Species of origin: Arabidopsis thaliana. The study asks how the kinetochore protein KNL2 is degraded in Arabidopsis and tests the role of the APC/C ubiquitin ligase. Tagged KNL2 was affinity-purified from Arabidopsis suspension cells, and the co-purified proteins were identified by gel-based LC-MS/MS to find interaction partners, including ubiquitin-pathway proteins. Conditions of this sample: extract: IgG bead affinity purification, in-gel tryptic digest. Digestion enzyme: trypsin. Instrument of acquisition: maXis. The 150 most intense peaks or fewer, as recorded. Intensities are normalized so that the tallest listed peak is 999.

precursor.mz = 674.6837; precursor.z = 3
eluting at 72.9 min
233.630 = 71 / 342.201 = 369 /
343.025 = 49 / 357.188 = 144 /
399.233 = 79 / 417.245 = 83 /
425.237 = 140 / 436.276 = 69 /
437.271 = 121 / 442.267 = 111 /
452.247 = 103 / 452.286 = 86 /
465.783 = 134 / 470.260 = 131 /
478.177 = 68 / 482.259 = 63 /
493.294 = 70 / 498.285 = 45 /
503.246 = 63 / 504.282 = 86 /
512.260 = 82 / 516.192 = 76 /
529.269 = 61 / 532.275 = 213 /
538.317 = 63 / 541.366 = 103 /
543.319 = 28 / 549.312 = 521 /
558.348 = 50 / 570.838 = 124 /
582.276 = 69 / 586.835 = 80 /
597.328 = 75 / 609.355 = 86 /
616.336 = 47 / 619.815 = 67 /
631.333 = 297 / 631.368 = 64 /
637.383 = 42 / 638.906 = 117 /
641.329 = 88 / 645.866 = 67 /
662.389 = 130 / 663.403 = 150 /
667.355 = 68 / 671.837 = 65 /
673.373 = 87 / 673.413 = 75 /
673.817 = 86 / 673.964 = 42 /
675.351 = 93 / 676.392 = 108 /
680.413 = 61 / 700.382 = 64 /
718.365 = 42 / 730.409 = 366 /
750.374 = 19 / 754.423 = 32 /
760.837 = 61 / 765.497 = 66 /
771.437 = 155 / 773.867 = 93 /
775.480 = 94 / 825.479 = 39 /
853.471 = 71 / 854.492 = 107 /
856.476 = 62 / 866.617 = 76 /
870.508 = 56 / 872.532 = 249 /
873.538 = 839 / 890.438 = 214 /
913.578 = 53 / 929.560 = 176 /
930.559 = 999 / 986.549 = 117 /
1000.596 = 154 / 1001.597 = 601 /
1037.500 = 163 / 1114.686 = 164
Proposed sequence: YINLGPIVDFC[+57.0215]VVDLER (confidence 99%)
Mods: carbamidomethylation on C11
Calculated mass: 2021.0292 Da
Precursor mass error: +0.0 ppm
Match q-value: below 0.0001
Observed mass: 2021.029 Da
Annotation: 417.245 -> y3, 532.275 -> y4, 631.333 -> y5, 730.409 -> y6, 890.438 -> y7, 1037.500 -> y8, 504.282 -> b4, 771.437 -> b7, 870.508 -> b8, 399.233 -> y3-H2O, 641.329 -> b6-NH3, 853.471 -> b8-NH3, 425.237 -> internal PIVD